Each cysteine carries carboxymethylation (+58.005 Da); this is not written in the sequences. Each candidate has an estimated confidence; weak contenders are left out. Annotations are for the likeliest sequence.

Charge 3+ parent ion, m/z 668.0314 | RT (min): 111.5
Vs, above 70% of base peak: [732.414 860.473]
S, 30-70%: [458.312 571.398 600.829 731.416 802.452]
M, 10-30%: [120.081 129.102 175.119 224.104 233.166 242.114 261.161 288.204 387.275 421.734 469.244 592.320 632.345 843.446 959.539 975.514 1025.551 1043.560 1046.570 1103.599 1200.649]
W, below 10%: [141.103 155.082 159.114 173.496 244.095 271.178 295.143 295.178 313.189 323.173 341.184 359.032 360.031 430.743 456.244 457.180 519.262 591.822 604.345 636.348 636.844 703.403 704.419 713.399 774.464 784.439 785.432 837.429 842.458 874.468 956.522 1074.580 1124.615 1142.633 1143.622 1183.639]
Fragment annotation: 860.473 (y7), 732.414 (y6), 802.452 (b7), 458.312 (y4), 600.829 (y11^2), 571.398 (y5), 731.416 (b6), 175.119 (y1), 632.345 (b5), 224.104 (internal PGS-H2O), 1025.551 (b10-H2O), 843.446 (y7-NH3), 288.204 (y2), 1043.560 (b10), 387.275 (y3), 242.114 (internal PGS), 959.539 (y8), 1103.599 (y10), 1200.649 (y11), 592.320 (y11-NH3^2), 120.081 (imm(F)), 1046.570 (y9), 469.244 (internal PGSVQ), 155.082 (internal PG), 1142.633 (b11), 271.178 (y2-NH3), 713.399 (b6-H2O), 341.184 (internal PGSV), 1124.615 (b11-H2O), 636.844 (y12^2 isotope), 785.432 (b7-NH3), 956.522 (b9), 591.822 (y11-H2O^2), 430.743 (y7^2), 519.262 (b4), 636.348 (y12^2), 244.095 (internal NE), 784.439 (b7-H2O)
Best candidate: KFNEIVAPGSVQCLAVLR
Assignment confidence: very high
Mods: only the fixed ones
Explained intensity: 80%
Bonds covered: 14 of 17
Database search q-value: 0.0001
Neutral mass: 2001.072 Da

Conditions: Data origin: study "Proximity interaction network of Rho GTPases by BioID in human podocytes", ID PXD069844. organism=Homo sapiens. enzyme=trypsin. Instrument for these spectra: Orbitrap Fusion.